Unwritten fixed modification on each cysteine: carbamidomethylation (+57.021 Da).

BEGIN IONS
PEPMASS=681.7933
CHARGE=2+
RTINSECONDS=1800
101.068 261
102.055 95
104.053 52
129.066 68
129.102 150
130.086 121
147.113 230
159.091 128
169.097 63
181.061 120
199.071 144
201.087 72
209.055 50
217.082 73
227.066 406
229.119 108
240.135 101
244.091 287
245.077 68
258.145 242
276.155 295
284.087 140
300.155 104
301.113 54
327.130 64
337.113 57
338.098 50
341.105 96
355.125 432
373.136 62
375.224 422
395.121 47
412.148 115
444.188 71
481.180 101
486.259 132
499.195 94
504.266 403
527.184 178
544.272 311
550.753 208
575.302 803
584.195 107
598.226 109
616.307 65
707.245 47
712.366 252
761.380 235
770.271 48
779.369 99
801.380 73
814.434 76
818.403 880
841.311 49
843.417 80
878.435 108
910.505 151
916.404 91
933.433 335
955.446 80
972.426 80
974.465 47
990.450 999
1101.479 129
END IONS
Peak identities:
ion	m/z
y1	147.113
y2	276.155
y3	375.224
y4	504.266
y5	575.302
y6	761.380
y7	818.403
y8	933.433
y9	990.450
b2	245.077
b3	373.136
y1-H2O	129.102
y1-NH3	130.086
y2-H2O	258.145
y4-H2O	486.259
y7-NH3	801.380
y8-NH3	916.404
y10-NH3	1101.479
y10-H2O 2+	550.753
b2-H2O	227.066
b3-H2O	355.125
b4-H2O	412.148
b6-H2O	584.195
b7-H2O	770.271
b8-H2O	841.311
a1	102.055
a2	217.082
int. AE	201.087
int. EV	229.119
int. DQ	244.091
int. AEV	300.155
int. DQG	301.113
int. GWAE	444.188
immonium W	159.091
Candidates, best first:
* EDQGDGWAEVEK [0.99]
Modifications: none; Theoretical neutral mass: 1361.5735 Da; Precursor mass error: -1.1 ppm; Cleavages seen: 10 of 11; Species: Sordaria macrospora; Observed mass: 1361.572 Da

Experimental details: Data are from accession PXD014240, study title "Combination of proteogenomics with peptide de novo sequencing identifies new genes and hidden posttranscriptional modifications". Sample origin: Sordaria macrospora. The sample: strain: R19027 (wild type); genotype: wild type; genome: PRJNA391581; material: mycelium; time: 7 days; medium: BMM liquid medium; method: trypsin digestion, pH 8. Digested with trypsin.